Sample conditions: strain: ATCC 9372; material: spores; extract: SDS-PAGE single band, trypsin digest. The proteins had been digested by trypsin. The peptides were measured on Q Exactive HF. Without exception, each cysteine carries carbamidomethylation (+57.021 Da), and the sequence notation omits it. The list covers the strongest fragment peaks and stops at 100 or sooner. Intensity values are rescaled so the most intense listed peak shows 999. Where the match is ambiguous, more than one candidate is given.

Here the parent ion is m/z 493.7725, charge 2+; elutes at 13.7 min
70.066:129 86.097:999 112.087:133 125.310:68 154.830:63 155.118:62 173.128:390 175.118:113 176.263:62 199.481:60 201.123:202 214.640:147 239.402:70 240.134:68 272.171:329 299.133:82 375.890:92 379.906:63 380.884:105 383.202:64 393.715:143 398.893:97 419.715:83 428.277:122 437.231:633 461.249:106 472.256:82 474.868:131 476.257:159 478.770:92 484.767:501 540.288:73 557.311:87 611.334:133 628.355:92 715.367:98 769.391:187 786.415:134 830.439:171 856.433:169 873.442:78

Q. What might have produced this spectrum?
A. LSGTAERPR
Conf.: very strong, 99%

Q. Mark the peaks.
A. 175.12 -> y1, 272.17 -> y2, 428.28 -> y3, 557.31 -> y4, 628.36 -> y5, 786.42 -> y7, 393.72 -> y7++, 873.44 -> y8, 437.23 -> y8++, 201.12 -> b2, 715.37 -> b7, 540.29 -> y4-NH3, 611.33 -> y5-NH3, 769.39 -> y7-NH3, 856.43 -> y8-NH3, 240.13 -> b3-H2O, 173.13 -> a2, 484.77 -> prec-H2O++, 383.20 -> internal ERP, 70.07 -> imm(P), 86.10 -> imm(L/I), 112.09 -> imm(R-NH3)

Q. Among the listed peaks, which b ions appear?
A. b2 and b7.

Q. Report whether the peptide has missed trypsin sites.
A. Count: 0.